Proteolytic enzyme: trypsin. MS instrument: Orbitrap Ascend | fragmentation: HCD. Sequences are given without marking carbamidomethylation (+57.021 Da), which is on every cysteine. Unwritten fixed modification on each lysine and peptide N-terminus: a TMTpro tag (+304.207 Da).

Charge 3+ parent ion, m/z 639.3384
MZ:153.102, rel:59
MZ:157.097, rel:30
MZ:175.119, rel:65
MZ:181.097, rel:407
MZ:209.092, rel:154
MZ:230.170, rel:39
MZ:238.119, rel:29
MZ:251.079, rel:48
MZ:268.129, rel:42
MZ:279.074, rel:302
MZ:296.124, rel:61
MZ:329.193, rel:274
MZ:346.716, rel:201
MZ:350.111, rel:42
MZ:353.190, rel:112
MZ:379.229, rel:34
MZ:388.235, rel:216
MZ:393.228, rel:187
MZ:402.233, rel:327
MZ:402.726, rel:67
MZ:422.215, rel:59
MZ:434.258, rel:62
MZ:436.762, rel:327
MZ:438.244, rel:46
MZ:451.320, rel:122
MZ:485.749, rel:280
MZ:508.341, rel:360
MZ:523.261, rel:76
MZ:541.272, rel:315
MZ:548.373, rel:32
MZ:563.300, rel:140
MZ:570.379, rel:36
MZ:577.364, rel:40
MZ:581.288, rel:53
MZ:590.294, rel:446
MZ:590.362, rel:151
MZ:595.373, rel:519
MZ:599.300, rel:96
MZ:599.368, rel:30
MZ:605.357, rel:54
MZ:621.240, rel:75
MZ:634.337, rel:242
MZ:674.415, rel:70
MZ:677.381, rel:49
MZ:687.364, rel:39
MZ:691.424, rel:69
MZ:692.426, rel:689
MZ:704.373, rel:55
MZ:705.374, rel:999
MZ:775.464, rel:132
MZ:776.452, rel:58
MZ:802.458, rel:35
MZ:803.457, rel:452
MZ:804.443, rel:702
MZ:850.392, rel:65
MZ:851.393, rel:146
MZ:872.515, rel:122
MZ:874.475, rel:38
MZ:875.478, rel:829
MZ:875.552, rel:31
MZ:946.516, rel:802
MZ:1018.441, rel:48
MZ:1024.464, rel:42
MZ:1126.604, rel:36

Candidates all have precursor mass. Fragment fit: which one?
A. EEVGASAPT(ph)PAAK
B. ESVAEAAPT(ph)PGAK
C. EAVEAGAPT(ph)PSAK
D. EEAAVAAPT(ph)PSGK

D, peptide EEAAVAAPT(ph)PSGK. Compare the matched b and y ions: 4 for A, 2 for B, 3 for C and 13 for D.

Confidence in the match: near certain
Peak assignments:
| m/z | ion |
|---|---|
| 251.079 | internal PT(ph)-CO |
| 279.074 | internal PT(ph) |
| 346.716 | y4 2+ |
| 350.111 | internal APT(ph) |
| 388.235 | y5-H3PO4 2+ |
| 434.258 | b1 |
| 436.762 | y6-H3PO4 2+ |
| 451.320 | y1 |
| 485.749 | y6 2+ |
| 508.341 | y2 |
| 563.300 | b2 |
| 577.364 | y3-H2O |
| 595.373 | y3 |
| 634.337 | b3 |
| 674.415 | y4-H2O |
| 677.381 | a4 |
| 687.364 | b4-H2O |
| 692.426 | y4 |
| 705.374 | b4 |
| 775.464 | y5-H3PO4 |
| 776.452 | a5 |
| 804.443 | b5 |
| 872.515 | y6-H3PO4 |
| 875.478 | b6 |
| 946.516 | b7 |
| 1126.604 | b9-H3PO4 |